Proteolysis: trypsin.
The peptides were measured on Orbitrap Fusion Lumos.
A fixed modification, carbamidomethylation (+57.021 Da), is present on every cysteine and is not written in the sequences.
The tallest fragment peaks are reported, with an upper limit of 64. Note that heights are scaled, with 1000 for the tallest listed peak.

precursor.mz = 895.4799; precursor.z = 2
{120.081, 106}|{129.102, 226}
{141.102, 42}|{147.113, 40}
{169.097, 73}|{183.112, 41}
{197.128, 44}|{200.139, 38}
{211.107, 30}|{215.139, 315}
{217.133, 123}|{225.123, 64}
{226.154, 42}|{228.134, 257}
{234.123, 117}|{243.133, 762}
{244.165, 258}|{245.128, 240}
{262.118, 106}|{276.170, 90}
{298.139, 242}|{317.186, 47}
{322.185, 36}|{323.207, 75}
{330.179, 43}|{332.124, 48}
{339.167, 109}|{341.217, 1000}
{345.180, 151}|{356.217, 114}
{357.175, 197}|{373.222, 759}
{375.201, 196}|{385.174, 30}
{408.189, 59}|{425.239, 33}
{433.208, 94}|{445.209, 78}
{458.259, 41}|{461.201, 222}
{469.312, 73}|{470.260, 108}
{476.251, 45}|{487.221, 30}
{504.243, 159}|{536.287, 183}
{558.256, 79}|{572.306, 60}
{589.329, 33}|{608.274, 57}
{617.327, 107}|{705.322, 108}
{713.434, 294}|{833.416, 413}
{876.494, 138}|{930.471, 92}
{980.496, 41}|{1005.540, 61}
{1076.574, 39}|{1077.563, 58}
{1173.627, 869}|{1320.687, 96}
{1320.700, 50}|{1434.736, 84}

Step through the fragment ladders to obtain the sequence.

Precursor record: m/z 895.4799 | charge 2+ | neutral mass 1788.945 Da.

y series | from C-terminus | start H2O + H+ (19.018):
y1 147.113: +128.095 = K
y2 244.165: +97.052 = P
y3 341.217: +97.052 = P
y4 469.312: +128.095 = K
y6 713.434: +244.122 = perhaps F + P, or L/I + M (order unknown)
y7 876.494: +163.060 = Y
y8 1005.540: +129.046 = E
y9 1076.574: +71.034 = A
y10 1173.627: +97.053 = P
y11 1320.700: +147.073 = F
y12 1434.736: +114.036 = N
From the last y ion up to MH+: 355.22 = unidentified residues

Series: b; read from: N-terminus; start: a proton (1.007):
b2 243.133: +242.126 = perhaps E + L/I, or K + N (order unknown)
b3 356.217: +113.084 = L/I
b4 470.260: +114.043 = N
b5 617.327: +147.067 = F

What the steps support is [242.126]LNFPAEY[244.122]KPPK; they leave the rest open. L stands for leucine or isoleucine, which have the same mass.

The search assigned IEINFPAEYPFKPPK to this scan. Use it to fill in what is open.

242.126 = IE (calculated 242.127)
244.122 = PF (calculated 244.121)
The whole peptide comes to 1788.945 Da, against 1788.945 measured.

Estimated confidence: secure
Fragment ions: y3 = 341.217; y10 = 1173.627; b2 = 243.133; int. PFK = 373.222; a2 = 215.139; y6 = 713.434; y2 = 244.165; int. IN = 228.134; int. PAE = 298.139; int. FP = 245.128; y1-H2O = 129.102; int. PAEY = 461.201; int. EIN = 357.175; int. INF = 375.201; int. YPFK = 536.287; int. EINF = 504.243; y7 = 876.494; int. FP-CO = 217.133; int. NF-CO = 234.123; b3 = 356.217; int. EIN-H2O = 339.167; int. PAEYPF = 705.322; b4 = 470.260; b5 = 617.327; int. NF = 262.118; F immonium = 120.081; int. FK = 276.170; y12 = 1434.736; int. PAEYP = 558.256; int. FPAE = 445.209; y3-H2O = 323.207; y4 = 469.312; int. PA = 169.097; b2-H2O = 225.123; y8 = 1005.540; int. YPF = 408.189; y11 = 1320.700; y2-H2O = 226.154; int. PA-CO = 141.102; y1 = 147.113; y9 = 1076.574; int. IN-CO = 200.139; a5 = 589.329